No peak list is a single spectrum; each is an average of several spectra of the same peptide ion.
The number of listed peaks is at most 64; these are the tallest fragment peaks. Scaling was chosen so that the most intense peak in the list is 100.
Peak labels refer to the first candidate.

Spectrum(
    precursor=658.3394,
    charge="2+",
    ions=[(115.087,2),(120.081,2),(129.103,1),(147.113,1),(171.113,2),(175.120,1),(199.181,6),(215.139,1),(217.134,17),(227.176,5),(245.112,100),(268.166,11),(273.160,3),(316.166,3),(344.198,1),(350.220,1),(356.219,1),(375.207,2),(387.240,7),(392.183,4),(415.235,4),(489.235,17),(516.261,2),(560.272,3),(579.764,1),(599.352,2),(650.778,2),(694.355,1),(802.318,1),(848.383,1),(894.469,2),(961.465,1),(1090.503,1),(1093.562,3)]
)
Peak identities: 129.103 = y1-18, 147.113 = y1, 199.181 = a2, 227.176 = b2, 356.219 = b3, 375.207 = y3
Match: LLELGYHDPMK
Confidence in the match: fairly high, 90%
Alternative assignments: nothing close
Calculated mass: 1314.6642 Da; Bond coverage: 4 of 10

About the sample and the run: The sample was taken from Escherichia coli. Peptide fragmentation: HCD.